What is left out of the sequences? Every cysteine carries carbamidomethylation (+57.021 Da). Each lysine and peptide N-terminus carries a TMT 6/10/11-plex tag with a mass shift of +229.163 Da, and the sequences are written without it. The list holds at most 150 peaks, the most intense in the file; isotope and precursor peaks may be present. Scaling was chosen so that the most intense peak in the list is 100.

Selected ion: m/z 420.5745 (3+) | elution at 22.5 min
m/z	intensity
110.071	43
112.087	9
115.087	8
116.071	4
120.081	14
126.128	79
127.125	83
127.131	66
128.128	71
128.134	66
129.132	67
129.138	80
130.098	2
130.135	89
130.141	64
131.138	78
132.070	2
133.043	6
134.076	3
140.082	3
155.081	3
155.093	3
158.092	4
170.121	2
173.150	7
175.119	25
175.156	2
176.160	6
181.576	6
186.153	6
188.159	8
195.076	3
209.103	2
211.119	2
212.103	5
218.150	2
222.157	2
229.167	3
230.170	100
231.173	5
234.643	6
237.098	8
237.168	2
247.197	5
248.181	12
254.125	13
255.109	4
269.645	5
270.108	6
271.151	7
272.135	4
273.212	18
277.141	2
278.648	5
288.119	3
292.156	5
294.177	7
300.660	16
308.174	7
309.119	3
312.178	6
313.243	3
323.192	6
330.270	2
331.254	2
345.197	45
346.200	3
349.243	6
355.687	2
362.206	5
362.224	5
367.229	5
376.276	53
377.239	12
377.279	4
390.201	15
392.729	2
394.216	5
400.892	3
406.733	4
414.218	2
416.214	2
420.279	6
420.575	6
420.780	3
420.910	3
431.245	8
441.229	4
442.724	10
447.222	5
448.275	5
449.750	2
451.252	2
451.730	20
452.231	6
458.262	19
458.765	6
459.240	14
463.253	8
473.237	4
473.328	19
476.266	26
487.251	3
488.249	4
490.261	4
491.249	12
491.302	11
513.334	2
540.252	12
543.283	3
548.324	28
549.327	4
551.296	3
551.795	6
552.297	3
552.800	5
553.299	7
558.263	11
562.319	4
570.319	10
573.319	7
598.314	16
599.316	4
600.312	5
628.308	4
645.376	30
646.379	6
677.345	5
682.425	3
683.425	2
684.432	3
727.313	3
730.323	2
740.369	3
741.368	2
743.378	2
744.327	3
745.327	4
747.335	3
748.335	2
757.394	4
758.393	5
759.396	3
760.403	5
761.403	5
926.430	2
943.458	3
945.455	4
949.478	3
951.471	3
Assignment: DNRPGDK
Match confidence: firm, 99%
Modifications: only the fixed ones | Error: -1.5 ppm | Matched intensity: 63% | Bonds covered: 6 of 6 | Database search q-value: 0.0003 | Protein: Neuronal pentraxin-1 (Nptx1, Q62443) | Position in protein: 221-227 | Measured neutral mass: 1258.702 Da | Residues the ladder does not order: none
Fragment ions:
- y1, 376.276
- y2, 491.302
- y3, 548.324
- y4, 645.376
- y4++, 323.192
- y6++, 458.262
- b1, 345.197
- b2, 459.240
- b3++, 308.174
- b6++, 442.724
- y5-NH3++, 392.729
- y6-NH3++, 449.750
- b2-H2O, 441.229
- b3-NH3, 598.314
- a2, 431.245
- prec+++, 420.575
- internal-PGD, 270.108
- immonium R-NH3, 112.087
- whole tag, 230.170
- tag reporter, 126.128
- tag reporter, 127.125
- tag reporter, 127.131
- tag reporter, 128.128
- tag reporter, 128.134
- tag reporter, 129.132
- tag reporter, 129.138
- tag reporter, 130.135
- tag reporter, 130.141
- tag reporter, 131.138
- whole tag 13C, 231.173
- b1 13C, 346.200
- y1 13C, 377.279
- prec+++ 13C, 420.910
- y6++ 13C, 458.765
- y3 13C, 549.327
- b3-NH3 13C, 599.316
- y4 13C, 646.379

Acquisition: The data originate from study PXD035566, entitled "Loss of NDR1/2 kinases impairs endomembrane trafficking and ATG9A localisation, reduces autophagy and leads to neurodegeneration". Source organism: Mus musculus. Proteins were subjected to digestion with trypsin. Fragmentation was carried out by HCD, with Orbitrap Eclipse as the instrument.